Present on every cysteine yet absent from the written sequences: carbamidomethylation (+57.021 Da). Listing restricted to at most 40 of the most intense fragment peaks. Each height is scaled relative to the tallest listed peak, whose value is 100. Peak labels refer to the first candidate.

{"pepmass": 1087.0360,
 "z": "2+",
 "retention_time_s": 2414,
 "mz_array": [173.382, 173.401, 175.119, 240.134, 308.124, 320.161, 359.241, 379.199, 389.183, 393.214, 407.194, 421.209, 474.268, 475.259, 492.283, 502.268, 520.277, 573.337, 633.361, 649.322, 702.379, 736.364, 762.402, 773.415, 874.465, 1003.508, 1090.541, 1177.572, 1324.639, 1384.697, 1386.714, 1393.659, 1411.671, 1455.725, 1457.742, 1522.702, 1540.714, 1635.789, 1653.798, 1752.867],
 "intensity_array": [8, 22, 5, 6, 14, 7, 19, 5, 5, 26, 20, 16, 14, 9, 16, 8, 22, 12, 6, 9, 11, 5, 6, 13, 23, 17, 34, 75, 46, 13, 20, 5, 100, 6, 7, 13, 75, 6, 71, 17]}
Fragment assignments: {"y1": 175.12, "y3": 359.24, "y4": 474.27, "y5": 573.34, "y6": 702.38, "y7": 773.42, "y8": 874.47, "y9": 1003.51, "y10": 1090.54, "y11": 1177.57, "y12": 1324.64, "y13": 1411.67, "y14": 1540.71, "y15": 1653.80, "y16": 1752.87, "b4": 421.21, "b5": 520.28, "b6": 633.36, "b7": 762.40, "y13-18": 1393.66, "y14-18": 1522.70, "y15-18": 1635.79, "b3-18": 240.13, "b5-18": 502.27, "a4": 393.21, "a5": 492.28, "int(SGY)": 308.12, "int(GYV)": 320.16, "int(SGYV)": 407.19}
Ranked matches:
  LSGYVLESFSSQ(deam)TAEVDALR, probability 0.99
Theoretical neutral mass: 2172.0586 Da
Precursor error: -0.6 ppm
Intensity explained: 86%
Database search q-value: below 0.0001
Protein's organism: Ferrimicrobium acidiphilum
Measured neutral mass: 2172.057 Da
Order taken from the database: L1-Y4, A18-L19

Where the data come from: Sample organism: Ferrimicrobium acidiphilum DSM 19497. Enzymatic digestion was performed using trypsin. The peptide ions were fragmented by HCD; the mass spectrometer was Orbitrap Fusion.